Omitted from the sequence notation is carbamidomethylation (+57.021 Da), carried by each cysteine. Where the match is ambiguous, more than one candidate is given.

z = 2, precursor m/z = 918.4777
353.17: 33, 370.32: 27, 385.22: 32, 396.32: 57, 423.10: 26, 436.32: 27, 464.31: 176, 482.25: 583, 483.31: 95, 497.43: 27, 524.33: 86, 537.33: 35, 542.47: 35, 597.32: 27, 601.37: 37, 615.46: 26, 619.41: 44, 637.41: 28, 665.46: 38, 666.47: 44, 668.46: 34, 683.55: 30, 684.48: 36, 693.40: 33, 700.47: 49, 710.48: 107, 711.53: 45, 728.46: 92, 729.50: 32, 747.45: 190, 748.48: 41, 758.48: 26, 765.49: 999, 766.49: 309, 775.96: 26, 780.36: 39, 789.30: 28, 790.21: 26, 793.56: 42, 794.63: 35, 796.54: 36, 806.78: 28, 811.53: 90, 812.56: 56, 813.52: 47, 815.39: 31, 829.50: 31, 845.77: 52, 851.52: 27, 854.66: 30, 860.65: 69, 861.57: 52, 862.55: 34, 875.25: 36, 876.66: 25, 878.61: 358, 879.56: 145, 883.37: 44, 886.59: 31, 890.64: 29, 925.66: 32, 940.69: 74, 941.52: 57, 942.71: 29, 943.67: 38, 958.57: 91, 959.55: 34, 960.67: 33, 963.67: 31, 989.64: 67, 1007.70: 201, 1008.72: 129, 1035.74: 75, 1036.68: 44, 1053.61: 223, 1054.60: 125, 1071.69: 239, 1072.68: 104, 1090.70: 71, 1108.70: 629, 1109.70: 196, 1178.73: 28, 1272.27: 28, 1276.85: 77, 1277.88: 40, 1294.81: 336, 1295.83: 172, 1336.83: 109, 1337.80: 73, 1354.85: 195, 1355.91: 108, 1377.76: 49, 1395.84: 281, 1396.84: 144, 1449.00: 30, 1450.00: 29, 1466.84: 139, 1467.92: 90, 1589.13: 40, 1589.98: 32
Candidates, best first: {"LGAQATWTELPWPHTK": "confident"}
Molecular formula: C86H126N22O23
Monoisotopic mass: 1834.9366 Da
Mass error: +2.3 ppm
Matched intensity: 76%
Cleavages seen: 9 of 15
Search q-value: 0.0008
Precursor neutral mass: 1834.941 Da
Stretches of unproven order: L1-Q4, P13-K16
Fragment assignments: 482.25 [y4], 668.46 [y5], 765.49 [y6], 878.61 [y7], 1007.70 [y8], 1108.70 [y9], 1294.81 [y10], 1395.84 [y11], 1466.84 [y12], 370.32 [b4], 542.47 [b6], 728.46 [b7], 829.50 [b8], 958.57 [b9], 1071.69 [b10], 1354.85 [b12], 464.31 [y4-H2O], 747.45 [y6-H2O], 860.65 [y7-H2O], 989.64 [y8-H2O], 1090.70 [y9-H2O], 1276.85 [y10-H2O], 1377.76 [y11-H2O], 524.33 [b6-H2O], 710.48 [b7-H2O], 811.53 [b8-H2O], 1053.61 [b10-H2O], 1336.83 [b12-H2O], 700.47 [a7], 483.31 [y4 M+1], 729.50 [b7 M+1], 766.49 [y6 M+1], 879.56 [y7 M+1], 959.55 [b9 M+1], 1008.72 [y8 M+1], 1072.68 [b10 M+1], 1109.70 [y9 M+1], 1277.88 [y10-H2O M+1], 1295.83 [y10 M+1], 1355.91 [b12 M+1], 1396.84 [y11 M+1], 1467.92 [y12 M+1]

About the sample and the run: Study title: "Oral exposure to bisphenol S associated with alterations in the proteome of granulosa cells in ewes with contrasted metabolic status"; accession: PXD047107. The sample comes from Ovis aries. Recorded for this sample: strain: Ile-de-France; material: granulosa cells from preovulatory follicles; fraction: gel band 2. The enzyme used for digestion was trypsin. The peptides were measured on LTQ Orbitrap Velos. Expect fragment mass errors of up to 0.5 m/z.